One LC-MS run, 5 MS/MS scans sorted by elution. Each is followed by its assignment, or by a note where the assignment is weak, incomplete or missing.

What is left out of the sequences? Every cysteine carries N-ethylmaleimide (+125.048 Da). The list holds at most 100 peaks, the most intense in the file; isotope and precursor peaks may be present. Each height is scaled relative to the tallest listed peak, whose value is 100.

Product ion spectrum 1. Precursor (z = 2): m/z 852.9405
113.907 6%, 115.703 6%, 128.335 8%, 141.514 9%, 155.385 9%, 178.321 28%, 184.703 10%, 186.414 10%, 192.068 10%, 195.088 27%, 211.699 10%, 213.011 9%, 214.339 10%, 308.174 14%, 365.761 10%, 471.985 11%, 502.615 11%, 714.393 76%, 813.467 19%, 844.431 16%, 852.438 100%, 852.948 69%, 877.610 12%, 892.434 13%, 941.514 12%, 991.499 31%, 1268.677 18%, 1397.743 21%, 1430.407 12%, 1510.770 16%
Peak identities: 195.088 b2; 308.174 b3; 714.393 y7; 813.467 y8; 844.431 parent-NH3++; 852.948 parent++; 892.434 b8; 941.514 y9; 991.499 b9; 1268.677 y12
Matches:
1. GHLEAQQQVPGAQSVR [90%]
Explained intensity: 48%
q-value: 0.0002
Observed mass: 1703.866 Da
Order not shown by the fragments: G1-H2, A5-Q7, P10-R16

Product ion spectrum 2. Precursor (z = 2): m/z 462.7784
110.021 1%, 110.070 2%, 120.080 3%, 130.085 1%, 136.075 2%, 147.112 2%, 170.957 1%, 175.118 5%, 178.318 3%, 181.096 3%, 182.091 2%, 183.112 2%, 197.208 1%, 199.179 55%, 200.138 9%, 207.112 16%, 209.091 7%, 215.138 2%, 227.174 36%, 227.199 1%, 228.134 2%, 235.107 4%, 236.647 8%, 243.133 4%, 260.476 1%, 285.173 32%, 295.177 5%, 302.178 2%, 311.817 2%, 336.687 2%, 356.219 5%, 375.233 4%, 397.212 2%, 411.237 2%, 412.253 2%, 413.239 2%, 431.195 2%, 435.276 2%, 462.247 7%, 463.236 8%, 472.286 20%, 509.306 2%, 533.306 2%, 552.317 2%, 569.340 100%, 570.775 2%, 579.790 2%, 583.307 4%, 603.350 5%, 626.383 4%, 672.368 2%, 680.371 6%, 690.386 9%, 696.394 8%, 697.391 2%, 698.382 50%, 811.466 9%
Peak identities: 175.118 y1; 199.179 a2; 215.138 internal LE-CO; 227.174 b2; 228.134 y4-NH3++; 236.647 y4++; 243.133 internal LE; 285.173 y5++; 356.219 b3; 375.233 y3; 472.286 y4; 552.317 y5-NH3; 569.340 y5; 680.371 y6-H2O; 698.382 y6; 811.466 y7
Matches:
1. LLEPPSLR [99%]
Explained intensity: 71%
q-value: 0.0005
Observed mass: 923.542 Da
Order not shown by the fragments: S6-L7

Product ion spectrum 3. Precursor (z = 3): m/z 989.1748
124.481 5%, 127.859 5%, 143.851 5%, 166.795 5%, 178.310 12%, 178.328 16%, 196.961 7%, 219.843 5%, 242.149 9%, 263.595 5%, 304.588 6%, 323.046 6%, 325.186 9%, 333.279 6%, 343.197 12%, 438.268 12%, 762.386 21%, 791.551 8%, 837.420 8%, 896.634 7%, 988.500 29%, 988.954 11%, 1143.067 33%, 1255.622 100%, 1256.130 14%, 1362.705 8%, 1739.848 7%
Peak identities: 242.149 b2; 325.186 b3-H2O; 343.197 b3; 438.268 b4-H2O; 1143.067 y21++; 1255.622 y23++; 1256.130 y23++ 13C
Matches:
1. IQTIPQPPQTPTSAYGQRPPVPAYDSR [60%]
2. other [40%]
Observed mass: 2964.503 Da

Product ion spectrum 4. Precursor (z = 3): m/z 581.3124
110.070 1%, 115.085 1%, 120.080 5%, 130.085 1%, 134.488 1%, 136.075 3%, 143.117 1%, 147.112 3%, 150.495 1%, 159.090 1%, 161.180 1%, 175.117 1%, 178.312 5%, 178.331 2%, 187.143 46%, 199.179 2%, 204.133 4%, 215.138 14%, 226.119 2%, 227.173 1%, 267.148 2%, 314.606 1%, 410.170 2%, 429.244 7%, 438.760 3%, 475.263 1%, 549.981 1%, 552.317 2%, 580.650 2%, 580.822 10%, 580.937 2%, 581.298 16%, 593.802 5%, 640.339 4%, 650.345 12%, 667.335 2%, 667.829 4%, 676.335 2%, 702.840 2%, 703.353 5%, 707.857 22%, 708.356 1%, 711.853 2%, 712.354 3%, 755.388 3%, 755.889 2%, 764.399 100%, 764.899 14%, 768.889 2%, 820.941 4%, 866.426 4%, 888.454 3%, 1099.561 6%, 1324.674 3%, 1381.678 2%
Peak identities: 130.085 y1-NH3; 147.112 y1; 187.143 a2; 199.179 internal IL-CO; 204.133 y2; 215.138 b2; 226.119 internal PQ; 227.173 internal IL; 429.244 y4; 593.802 y11++; 640.339 y6; 650.345 y12++; 707.857 y13++; 708.356 y13++ 13C; 755.388 y14-H2O++; 755.889 y14-H2O++ 13C; 764.399 y14++; 764.899 y14++ 13C; 820.941 y15++
Matches:
1. TILDLMTRGTPNPQGK [99%]
Explained intensity: 70%
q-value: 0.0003
Observed mass: 1740.915 Da
Order not shown by the fragments: M6-T10, P11-N12, P13-Q14

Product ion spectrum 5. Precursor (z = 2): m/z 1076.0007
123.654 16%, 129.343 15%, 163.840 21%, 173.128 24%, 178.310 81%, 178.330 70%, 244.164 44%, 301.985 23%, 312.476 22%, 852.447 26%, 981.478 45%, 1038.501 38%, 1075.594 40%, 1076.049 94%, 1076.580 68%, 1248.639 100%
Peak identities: 173.128 a2; 244.164 y2; 852.447 y8; 981.478 y9; 1038.501 y10; 1248.639 y12
Matches:
1. SLLDDDDEPLGESYGTSIPK [90%]
Explained intensity: 38%
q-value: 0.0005
Observed mass: 2149.987 Da
Order not shown by the fragments: S1-E8, P9-L10, S13-I18, P19-K20

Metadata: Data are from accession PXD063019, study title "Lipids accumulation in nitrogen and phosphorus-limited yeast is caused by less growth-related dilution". Species in the dataset: Yarrowia lipolytica and Rhodotorula toruloides. The sample was digested using trypsin. Peptides were fragmented with HCD.